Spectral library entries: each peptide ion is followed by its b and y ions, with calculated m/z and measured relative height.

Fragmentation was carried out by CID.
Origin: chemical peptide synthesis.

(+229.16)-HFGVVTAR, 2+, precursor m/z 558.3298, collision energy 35
```
749.430 = 100 y7
367.229 = 43 b1
602.362 = 42 y6
514.298 = 34 b2
670.387 = 32 b4
769.456 = 31 b5
941.541 = 20 b7
175.119 = 18 y1
571.319 = 16 b3
335.697 = 15 b4^2
545.341 = 14 y5
870.503 = 14 b6
385.232 = 12 b5^2
471.274 = 11 b7^2
446.272 = 9 y4
435.755 = 8 b6^2
347.204 = 5 y3
246.156 = 4 y2
```

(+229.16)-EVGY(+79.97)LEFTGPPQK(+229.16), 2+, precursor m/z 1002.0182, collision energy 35
```
755.461 = 100 y5
698.440 = 98 y4
871.416 = 65 b5
376.276 = 51 y1
856.509 = 51 y6
1147.527 = 42 b7
758.332 = 35 b4
1305.597 = 32 b9
601.387 = 26 y3
359.213 = 25 b1
458.281 = 24 b2
1132.620 = 24 y8
1545.755 = 21 y11
1245.704 = 20 y9
1627.761 = 18 b12
515.303 = 16 b3
1644.824 = 15 y12
1248.575 = 10 b8
773.381 = 9 y11^2
504.334 = 8 y2
822.915 = 6 y12^2
1488.734 = 6 y10
1402.649 = 4 b10
1003.577 = 3 y7
1499.702 = 3 b11
428.758 = 2 y6^2
566.814 = 2 y8^2
```

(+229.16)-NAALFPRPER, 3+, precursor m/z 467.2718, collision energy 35
```
613.348 = 100 b9^2
599.371 = 92 b4
486.287 = 34 b3
175.119 = 23 y1
401.214 = 19 y3
528.801 = 19 y9^2
500.301 = 14 b7^2
457.764 = 12 y7^2
746.440 = 12 b5
415.250 = 10 b2
327.688 = 9 y5^2
493.283 = 6 y8^2
548.827 = 6 b8^2
654.368 = 6 y5
344.213 = 5 b1
304.162 = 1 y2
801.437 = 1 y6
```

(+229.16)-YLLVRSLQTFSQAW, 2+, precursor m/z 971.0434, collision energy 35
```
868.998 = 100 b13^2
833.480 = 63 b12^2
1202.746 = 14 b8
652.400 = 10 b9^2
874.571 = 10 b5
725.935 = 9 b10^2
1450.862 = 9 b10
506.318 = 8 b2
619.402 = 8 b3
769.451 = 8 b11^2
1322.685 = 8 y11
1074.687 = 7 b7
1303.794 = 7 b9
393.234 = 6 b1
1223.617 = 6 y10
1548.853 = 6 y13
601.877 = 5 b8^2
718.470 = 5 b4
867.400 = 5 y7
1537.894 = 5 b11
1435.769 = 4 y12
739.341 = 3 y6
491.225 = 2 y4
612.312 = 2 y10^2
638.293 = 2 y5
661.846 = 2 y11^2
1067.516 = 2 y9
1665.953 = 2 b12
```

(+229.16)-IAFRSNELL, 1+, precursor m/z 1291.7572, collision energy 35
```
1047.578 = 100 b7
1160.662 = 38 b8
918.536 = 24 b6
717.461 = 18 b4
561.360 = 11 b3
414.291 = 9 b2
949.510 = 6 y8
731.405 = 5 y6
804.493 = 5 b5
878.473 = 5 y7
```

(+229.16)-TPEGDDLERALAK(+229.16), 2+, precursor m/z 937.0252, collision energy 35
```
1144.689 = 100 y8
1029.662 = 99 y7
729.362 = 95 b5
771.920 = 90 y12^2
844.389 = 88 b6
1542.833 = 78 y12
787.535 = 59 y5
658.872 = 51 y10^2
572.848 = 43 y8^2
331.218 = 36 b1
557.313 = 29 b3
631.434 = 28 y4
1316.737 = 27 y10
1086.515 = 26 b8
515.335 = 25 y7^2
376.276 = 22 y1
916.578 = 22 y6
749.391 = 17 b12^2
1497.775 = 14 b12
1242.616 = 11 b9
447.313 = 10 y2
560.397 = 9 y3
1426.738 = 9 b11
621.812 = 8 b9^2
957.473 = 8 b7
614.335 = 7 b4
657.330 = 7 b10^2
713.872 = 7 b11^2
630.361 = 4 y9^2
723.393 = 4 y11^2
1259.716 = 4 y9
458.793 = 2 y6^2
1313.653 = 2 b10
1445.780 = 1 y11
```

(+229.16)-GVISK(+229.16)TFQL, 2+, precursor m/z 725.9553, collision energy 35
```
660.408 = 100 b8^2
596.379 = 40 b7^2
522.845 = 20 b6^2
582.863 = 16 y8^2
952.567 = 16 y6
1065.651 = 15 y7
386.260 = 14 b2
472.321 = 13 b5^2
499.344 = 10 b3
287.192 = 6 b1
586.376 = 5 b4
865.534 = 5 y5
1164.719 = 5 y8
943.634 = 2 b5
1044.682 = 2 b6
1191.750 = 2 b7
```

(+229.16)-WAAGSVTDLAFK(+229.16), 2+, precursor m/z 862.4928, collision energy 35
```
707.465 = 100 y4
1017.520 = 83 b8
1166.662 = 41 y9
1308.736 = 39 y11
487.287 = 36 b2
523.344 = 35 y2
923.540 = 34 y6
1237.699 = 34 y10
558.324 = 32 b3
416.250 = 29 b1
1201.641 = 25 b10
594.381 = 24 y3
376.276 = 23 y1
702.377 = 23 b5
801.446 = 21 b6
1130.604 = 19 b9
615.345 = 15 b4
1022.608 = 14 y7
1348.710 = 14 b11
822.492 = 13 y5
1109.640 = 12 y8
902.493 = 10 b7
```

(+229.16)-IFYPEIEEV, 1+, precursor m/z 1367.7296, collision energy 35
```
1250.651 = 100 b8
653.386 = 96 b3
1121.608 = 77 b7
992.565 = 65 b6
879.481 = 62 b5
490.323 = 33 b2
715.351 = 25 y6
878.414 = 13 y7
1025.483 = 8 y8
750.439 = 5 b4
489.255 = 1 y4
```

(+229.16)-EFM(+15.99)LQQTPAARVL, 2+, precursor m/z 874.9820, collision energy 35
```
809.435 = 100 b12^2
626.398 = 63 y6
727.446 = 60 y7
759.900 = 49 b11^2
359.213 = 31 b1
1096.647 = 30 y10
1123.566 = 30 b7
506.281 = 29 b2
855.505 = 25 y8
983.563 = 23 y9
766.401 = 22 b4
1022.518 = 19 b6
653.317 = 16 b3
894.459 = 13 b5
458.309 = 8 y4
1362.693 = 7 b10
1390.751 = 7 y12
529.346 = 5 y5
1243.683 = 5 y11
428.256 = 3 y8^2
622.345 = 3 y11^2
1291.655 = 3 b9
387.271 = 2 y3
695.879 = 2 y12^2
1518.794 = 1 b11
```

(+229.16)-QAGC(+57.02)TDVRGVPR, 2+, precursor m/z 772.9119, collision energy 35
```
862.393 = 100 b6
683.431 = 74 y6
685.856 = 12 b11^2
358.229 = 11 b1
428.262 = 10 y4
558.783 = 9 y10^2
637.330 = 7 b10^2
1117.562 = 7 b8
1273.652 = 7 b10
429.266 = 6 b2
272.172 = 4 y2
486.287 = 4 b3
646.318 = 4 b4
1370.705 = 4 b11
594.301 = 3 y11^2
747.366 = 3 b5
961.461 = 3 b7
1187.595 = 3 y11
371.240 = 2 y3
584.363 = 2 y5
587.795 = 2 b9^2
798.458 = 2 y7
899.506 = 2 y8
1116.558 = 2 y10
```